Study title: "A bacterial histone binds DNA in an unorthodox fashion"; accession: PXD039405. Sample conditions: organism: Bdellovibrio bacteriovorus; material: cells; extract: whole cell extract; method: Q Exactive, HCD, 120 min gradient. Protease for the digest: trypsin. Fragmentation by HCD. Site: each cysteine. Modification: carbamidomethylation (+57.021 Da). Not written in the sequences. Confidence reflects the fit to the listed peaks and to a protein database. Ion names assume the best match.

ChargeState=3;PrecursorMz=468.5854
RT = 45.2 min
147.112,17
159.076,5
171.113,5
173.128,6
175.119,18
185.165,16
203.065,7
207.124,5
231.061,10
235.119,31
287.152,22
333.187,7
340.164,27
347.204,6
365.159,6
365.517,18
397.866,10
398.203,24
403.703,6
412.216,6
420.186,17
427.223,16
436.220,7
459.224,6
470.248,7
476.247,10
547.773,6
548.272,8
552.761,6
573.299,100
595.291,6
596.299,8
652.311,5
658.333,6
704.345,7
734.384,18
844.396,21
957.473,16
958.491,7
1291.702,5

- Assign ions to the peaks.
  a2 at 185.165; y3 at 333.187; y10³⁺ at 365.517; y11³⁺ at 397.866; y4 at 470.248; y10²⁺ at 547.773; y11²⁺ at 596.299; y6 at 658.333; y8 at 844.396; y9 at 957.473

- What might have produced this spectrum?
  VLPHLGESTHGRT (confidence 99%)
Probable second peptide in the scan: DDMPEATR (2+), giving y1 at 175.119; b2 at 231.061; y3 at 347.204; y4 at 476.247; y5 at 573.299; y6 at 704.345